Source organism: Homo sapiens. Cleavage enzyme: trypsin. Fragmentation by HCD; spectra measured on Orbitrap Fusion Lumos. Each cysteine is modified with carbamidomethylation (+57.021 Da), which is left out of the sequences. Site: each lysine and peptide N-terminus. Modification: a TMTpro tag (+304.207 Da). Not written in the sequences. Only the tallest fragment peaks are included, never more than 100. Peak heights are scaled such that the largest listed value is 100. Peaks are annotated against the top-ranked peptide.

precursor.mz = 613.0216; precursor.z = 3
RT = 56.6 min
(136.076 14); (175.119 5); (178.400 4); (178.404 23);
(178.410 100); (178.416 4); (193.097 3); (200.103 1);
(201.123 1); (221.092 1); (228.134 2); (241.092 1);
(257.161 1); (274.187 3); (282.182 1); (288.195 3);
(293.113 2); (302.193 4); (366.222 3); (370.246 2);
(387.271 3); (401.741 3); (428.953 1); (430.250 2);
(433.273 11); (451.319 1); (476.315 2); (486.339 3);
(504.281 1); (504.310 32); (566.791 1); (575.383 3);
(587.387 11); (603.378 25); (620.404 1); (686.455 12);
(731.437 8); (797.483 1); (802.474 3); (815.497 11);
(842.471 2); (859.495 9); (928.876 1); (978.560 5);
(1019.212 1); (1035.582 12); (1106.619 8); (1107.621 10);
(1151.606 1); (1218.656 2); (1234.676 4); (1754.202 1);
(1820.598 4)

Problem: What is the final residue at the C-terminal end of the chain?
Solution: It is arginine (R).

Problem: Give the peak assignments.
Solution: 175.119 y(1) +R, 274.187 y(2) +V, 387.271 y(3) +L, 486.339 y(4) +V, 587.387 y(5) +T, 686.455 y(6) +V, 815.497 y(7) +E, 978.560 y(8) +Y, 1035.582 y(9) +G, 1106.619 y(10) +A, 1234.676 y(11) +Q, 433.273 b(1) +Q, 504.310 b(2) +A, 603.378 b(3) +V, 731.437 b(4) +Q, 802.474 b(5) +A, 859.495 b(6) +G, 1151.606 b(8) +YE, 257.161 y(2)-NH3, 370.246 y(3)-NH3, 797.483 y(7)-H2O, 842.471 b(6)-NH3, 476.315 a(2), 575.383 a(3), 193.097 int. GY-CO, 200.103 int. QA, 201.123 int. VT, 221.092 int. GY, 228.134 int. VQ, 293.113 int. YE, 136.076 imm Y, 1107.621 y(10) iso1

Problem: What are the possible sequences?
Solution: QAVQAGYEVTVLVR (confidence 0.99)

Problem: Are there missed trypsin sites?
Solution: None present.

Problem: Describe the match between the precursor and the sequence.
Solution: Calculation gives m/z 613.0216, hence an error of 0.0 ppm.

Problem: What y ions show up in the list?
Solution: y1, y2, y3, y4, y5, y6, y7, y8, y9, y10 and y11.